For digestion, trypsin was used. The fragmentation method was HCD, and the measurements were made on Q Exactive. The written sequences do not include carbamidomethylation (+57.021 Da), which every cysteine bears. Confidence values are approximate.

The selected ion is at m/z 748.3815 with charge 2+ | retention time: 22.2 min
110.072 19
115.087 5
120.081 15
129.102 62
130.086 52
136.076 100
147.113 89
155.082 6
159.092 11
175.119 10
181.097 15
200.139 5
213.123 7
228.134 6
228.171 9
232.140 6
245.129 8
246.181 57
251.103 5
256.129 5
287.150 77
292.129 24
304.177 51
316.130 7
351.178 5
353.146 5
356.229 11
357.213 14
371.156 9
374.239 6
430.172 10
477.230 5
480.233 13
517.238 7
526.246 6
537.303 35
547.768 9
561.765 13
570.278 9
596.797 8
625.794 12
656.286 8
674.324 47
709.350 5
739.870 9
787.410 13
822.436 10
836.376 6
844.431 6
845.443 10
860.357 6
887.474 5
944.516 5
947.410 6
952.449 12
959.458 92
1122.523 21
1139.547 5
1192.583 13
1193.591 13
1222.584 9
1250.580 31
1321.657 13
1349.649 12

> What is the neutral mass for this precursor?
With 1.00728 as the proton mass, (m/z − 1.00728) × 2 = 1494.748 Da.

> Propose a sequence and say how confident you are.
FRPGTDIGDYQVK
Conf.: 99%

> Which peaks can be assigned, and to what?
120.081,imm(F)
129.102,y1-H2O
130.086,y1-NH3
136.076,imm(Y)
147.113,y1
155.082,internal-PG
200.139,internal-QV-CO
228.134,internal-QV
228.171,y2-H2O
246.181,y2
256.129,internal-PGT
287.150,b2-NH3
292.129,internal-YQ
304.177,b2
356.229,y3-H2O
357.213,y3-NH3
371.156,internal-PGTD
374.239,y3
480.233,b9++
537.303,y4
561.765,b10++
596.797,y11++
625.794,b11++
674.324,b6
709.350,y6
739.870,parent-NH3++
787.410,b7
822.436,y7
844.431,b8
959.458,b9
1122.523,b10
1192.583,y11
1193.591,y11 isotope
1222.584,a11
1250.580,b11
1321.657,a12
1349.649,b12

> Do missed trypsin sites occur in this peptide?
No.

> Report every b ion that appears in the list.
b2, b6, b7, b8, b9, b10, b11 and b12.